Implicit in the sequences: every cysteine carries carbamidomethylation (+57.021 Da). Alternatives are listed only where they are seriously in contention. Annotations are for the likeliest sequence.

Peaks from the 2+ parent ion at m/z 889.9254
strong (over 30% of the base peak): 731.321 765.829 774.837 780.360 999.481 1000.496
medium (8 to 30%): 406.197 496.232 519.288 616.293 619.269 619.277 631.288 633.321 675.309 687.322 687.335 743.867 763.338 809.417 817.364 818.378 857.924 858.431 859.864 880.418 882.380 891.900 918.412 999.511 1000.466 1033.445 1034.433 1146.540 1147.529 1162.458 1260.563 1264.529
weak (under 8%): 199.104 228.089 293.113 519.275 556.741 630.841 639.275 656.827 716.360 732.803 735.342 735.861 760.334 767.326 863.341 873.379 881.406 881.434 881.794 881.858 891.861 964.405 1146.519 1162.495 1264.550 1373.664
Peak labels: 675.31 is y5; 999.48 is y8; 1146.52 is y9; 1260.56 is y10; 1373.66 is y11; 687.32 is y11^2+; 743.87 is y12^2+; 293.11 is b2; 406.20 is b3; 519.29 is b4; 633.32 is b5; 780.36 is b6; 735.34 is y12-NH3^2+; 616.29 is b5-NH3; 716.36 is b6-CH4SO; 763.34 is b6-NH3; 857.92 is prec-CH4SO^2+; 881.41 is prec-NH3^2+; 858.43 is prec-CH4SO^2+ 13C
Candidates:
#1 YEILNM[Oxidation]PNLNEEQR - strong, 85%
#2 none of these - very weak, 15%
Modifications: oxidation on M6 | Mass error: +3.2 ppm | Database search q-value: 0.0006 | Source protein: Immunoglobulin G-binding protein A (spa, P38507) | Organism: Staphylococcus aureus | Precursor neutral mass: 1777.836 Da | Specificity: one end was not made by the enzyme

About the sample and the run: The biological source of the sample is Candidatus Lokiarchaeum ossiferum. Sample conditions: material: formaldehyde-crosslinked cell lysate; treatment: anti-Lokiactin antibody pull-down; extract: immunoprecipitation, on-bead digest. Digestion of the proteins employed trypsin. Instrument for these spectra: timsTOF HT.